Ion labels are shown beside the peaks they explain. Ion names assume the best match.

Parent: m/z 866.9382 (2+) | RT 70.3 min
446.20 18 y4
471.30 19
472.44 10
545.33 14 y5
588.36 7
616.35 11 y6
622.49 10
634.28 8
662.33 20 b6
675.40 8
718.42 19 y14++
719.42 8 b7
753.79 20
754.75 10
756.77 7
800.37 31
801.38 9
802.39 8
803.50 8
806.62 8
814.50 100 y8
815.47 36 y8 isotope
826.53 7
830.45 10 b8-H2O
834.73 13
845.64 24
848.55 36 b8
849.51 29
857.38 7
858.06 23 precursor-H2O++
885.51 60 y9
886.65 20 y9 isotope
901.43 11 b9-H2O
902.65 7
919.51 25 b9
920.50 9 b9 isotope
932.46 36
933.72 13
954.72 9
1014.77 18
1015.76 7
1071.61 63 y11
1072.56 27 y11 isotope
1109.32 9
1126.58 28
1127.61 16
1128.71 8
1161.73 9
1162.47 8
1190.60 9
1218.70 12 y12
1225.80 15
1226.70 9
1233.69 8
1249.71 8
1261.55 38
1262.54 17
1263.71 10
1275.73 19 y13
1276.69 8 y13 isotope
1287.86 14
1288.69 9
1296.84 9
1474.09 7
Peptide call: LIAC(cam)GFGEAPTAVNNAK (0.99)
Formula: C75H121N21O24S
Precursor mass error: +0.3 ppm
Matched intensity: 49%
Bonds covered: 10 of 16
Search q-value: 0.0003
Protein: Ferredoxin--NADP reductase (HNR31_002408, A0A7W0BZ34)
Observed mass: 1731.862 Da
Residues whose order the peaks leave open: L1-A3, P10-T11, N14-K17

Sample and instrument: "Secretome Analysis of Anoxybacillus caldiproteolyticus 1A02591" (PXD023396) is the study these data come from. Species: Thermaerobacillus caldiproteolyticus. Sample conditions: strain: 1A02591; material: culture supernatant (secretome); medium: casein medium (0.3% casein, 0.2% yeast extract, artificial seawater, pH 7.5); time: 12 h growth at 55°C; extract: TCA/acetone precipitated proteins, trypsin digest; genome: JAEILW000000000. Protein cleavage by trypsin. Spectra were recorded on LTQ Orbitrap Elite using CID fragmentation. The fragment scans are low resolution (about ±0.5 m/z).